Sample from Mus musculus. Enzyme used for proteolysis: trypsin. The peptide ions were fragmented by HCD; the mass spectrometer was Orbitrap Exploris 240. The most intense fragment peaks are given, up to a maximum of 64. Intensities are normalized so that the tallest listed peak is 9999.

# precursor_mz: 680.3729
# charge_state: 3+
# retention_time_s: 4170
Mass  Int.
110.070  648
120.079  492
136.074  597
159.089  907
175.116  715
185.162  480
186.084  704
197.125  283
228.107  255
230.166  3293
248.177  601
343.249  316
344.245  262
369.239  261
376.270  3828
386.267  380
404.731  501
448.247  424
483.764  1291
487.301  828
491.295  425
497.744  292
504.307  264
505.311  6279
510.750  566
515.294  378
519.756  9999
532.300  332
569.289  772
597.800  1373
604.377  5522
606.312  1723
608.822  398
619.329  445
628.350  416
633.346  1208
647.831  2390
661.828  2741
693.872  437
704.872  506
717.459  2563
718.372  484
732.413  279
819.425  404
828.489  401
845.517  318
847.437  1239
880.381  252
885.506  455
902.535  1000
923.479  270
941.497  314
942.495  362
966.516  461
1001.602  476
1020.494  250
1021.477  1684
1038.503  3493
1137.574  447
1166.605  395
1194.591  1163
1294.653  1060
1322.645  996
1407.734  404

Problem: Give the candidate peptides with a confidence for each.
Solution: [+229.1629]-RYTWSDVGQLVEK[+229.1629]
Match probability: 0.99

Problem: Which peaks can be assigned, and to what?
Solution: 519.756 is b6^2, 505.311 is y2, 604.377 is y3, 376.270 is y1, 1038.503 is b6, 230.166 is whole tag, 661.828 is b9^2, 717.459 is y4, 1021.477 is b6-NH3, 597.800 is b8^2, 633.346 is b3-NH3, 1194.591 is b8, 1294.653 is a9, 902.535 is y6, 1322.645 is b9, 159.089 is imm(W), 487.301 is y2-H2O, 569.289 is b7^2, 186.084 is internal GQ, 136.074 is imm(Y), 510.750 is b6-H2O^2, 718.372 is b10^2, 1001.602 is y7, 885.506 is y6-NH3, 1137.574 is b7, 819.425 is b4-NH3, 828.489 is y5-NH3, 1166.605 is a8, 386.267 is b1, 532.300 is b2-NH3, 845.517 is y5, 923.479 is b5, 1020.494 is b6-H2O

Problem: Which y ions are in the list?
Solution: y1, y2, y3, y4, y5, y6 and y7.